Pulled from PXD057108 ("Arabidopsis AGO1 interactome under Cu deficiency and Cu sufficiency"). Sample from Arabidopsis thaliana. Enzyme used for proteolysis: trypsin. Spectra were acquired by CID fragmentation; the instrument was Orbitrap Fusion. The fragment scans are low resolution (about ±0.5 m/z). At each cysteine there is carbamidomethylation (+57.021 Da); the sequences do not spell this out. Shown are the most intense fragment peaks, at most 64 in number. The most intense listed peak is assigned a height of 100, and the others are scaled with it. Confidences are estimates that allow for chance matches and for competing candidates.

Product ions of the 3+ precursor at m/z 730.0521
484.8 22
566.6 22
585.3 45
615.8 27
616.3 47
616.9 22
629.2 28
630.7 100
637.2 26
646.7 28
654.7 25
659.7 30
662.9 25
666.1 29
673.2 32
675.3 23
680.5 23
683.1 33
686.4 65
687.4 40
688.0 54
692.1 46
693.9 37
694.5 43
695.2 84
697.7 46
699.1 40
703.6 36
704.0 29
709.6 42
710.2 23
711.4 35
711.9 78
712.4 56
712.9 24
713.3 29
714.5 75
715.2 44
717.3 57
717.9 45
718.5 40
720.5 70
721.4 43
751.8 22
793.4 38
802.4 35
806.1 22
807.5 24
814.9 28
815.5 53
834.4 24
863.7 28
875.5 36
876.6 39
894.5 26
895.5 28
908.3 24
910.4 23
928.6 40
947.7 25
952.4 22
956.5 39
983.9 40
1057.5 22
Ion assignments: 630.7: b10^2+; 686.4: y6; 815.5: y7; 585.3: y5; 928.6: y8; 956.5: y16^2+; 802.4: b13^2+; 659.7: y11^2+; 834.4: y14^2+; 566.6: b9^2+; 1057.5: y9; 751.8: b12^2+
Match: YLEDRHGFIEIETPILSR (99%)
Modified residues: none
Intensity explained: 21%
Backbone bonds with an ion: 8 of 17
Precursor neutral mass: 2187.134 Da
Order taken from the database: Y1-L2, E3-D4, R5-G7, F8-I9, P14-R18